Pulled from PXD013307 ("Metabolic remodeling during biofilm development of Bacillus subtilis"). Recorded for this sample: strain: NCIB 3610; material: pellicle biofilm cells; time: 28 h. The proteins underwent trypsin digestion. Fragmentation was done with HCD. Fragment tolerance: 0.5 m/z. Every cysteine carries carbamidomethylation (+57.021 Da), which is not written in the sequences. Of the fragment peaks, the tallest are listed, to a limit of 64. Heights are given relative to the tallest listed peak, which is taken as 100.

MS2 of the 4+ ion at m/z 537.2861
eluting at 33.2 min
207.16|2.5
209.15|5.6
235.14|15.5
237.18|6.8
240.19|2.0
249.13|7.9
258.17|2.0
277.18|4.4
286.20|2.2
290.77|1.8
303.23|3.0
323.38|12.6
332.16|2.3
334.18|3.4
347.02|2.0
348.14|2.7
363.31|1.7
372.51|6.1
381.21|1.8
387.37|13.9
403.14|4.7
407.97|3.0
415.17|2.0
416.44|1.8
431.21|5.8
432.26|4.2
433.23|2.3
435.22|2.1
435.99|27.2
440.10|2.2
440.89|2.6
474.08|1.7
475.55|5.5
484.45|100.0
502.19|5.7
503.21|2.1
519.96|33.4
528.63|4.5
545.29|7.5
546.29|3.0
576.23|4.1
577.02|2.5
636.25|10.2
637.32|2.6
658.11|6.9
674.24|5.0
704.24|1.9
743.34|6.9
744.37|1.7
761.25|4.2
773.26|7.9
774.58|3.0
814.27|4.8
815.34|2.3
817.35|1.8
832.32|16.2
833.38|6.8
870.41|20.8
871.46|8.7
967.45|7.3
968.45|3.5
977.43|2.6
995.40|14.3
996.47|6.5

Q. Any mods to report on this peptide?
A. No reportable modification.

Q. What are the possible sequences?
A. KMTALESAYIAPPHVPHGAR (99%)

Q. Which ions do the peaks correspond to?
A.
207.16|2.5 ?
209.15|5.6 ?
235.14|15.5 ?
237.18|6.8 ?
240.19|2.0 ?
249.13|7.9 ?
258.17|2.0 ?
277.18|4.4 ?
286.20|2.2 ?
290.77|1.8 ?
303.23|3.0 y3
323.38|12.6 ?
332.16|2.3 ?
334.18|3.4 ?
347.02|2.0 ?
348.14|2.7 ?
363.31|1.7 ?
372.51|6.1 ?
381.21|1.8 ?
387.37|13.9 y7^2+
403.14|4.7 ?
407.97|3.0 ?
415.17|2.0 ?
416.44|1.8 ?
431.21|5.8 ?
432.26|4.2 ?
433.23|2.3 ?
435.22|2.1 ?
435.99|27.2 y8^2+
440.10|2.2 y4
440.89|2.6 ?
474.08|1.7 ?
475.55|5.5 ?
484.45|100.0 y9^2+
502.19|5.7 ?
503.21|2.1 ?
519.96|33.4 y10^2+
528.63|4.5 ?
545.29|7.5 b5
546.29|3.0 b5 iso1
576.23|4.1 y11^2+
577.02|2.5 ?
636.25|10.2 y6
637.32|2.6 y6 iso1
658.11|6.9 ?
674.24|5.0 b6
704.24|1.9 ?
743.34|6.9 b7-H2O
744.37|1.7 b7-H2O iso1
761.25|4.2 b7
773.26|7.9 y7
774.58|3.0 ?
814.27|4.8 ?
815.34|2.3 ?
817.35|1.8 ?
832.32|16.2 b8
833.38|6.8 b8 iso1
870.41|20.8 y8
871.46|8.7 y8 iso1
967.45|7.3 y9
968.45|3.5 y9 iso1
977.43|2.6 ?
995.40|14.3 b9
996.47|6.5 b9 iso1

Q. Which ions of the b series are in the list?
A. b5, b6, b7, b8 and b9.

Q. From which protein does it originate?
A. H2HPP isomerase (bacB, P39639), residues 75 to 94.

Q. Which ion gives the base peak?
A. Peak at m/z 484.45, assigned y9^2+: the last 9 residues (PPHVPHGAR), charge 2+.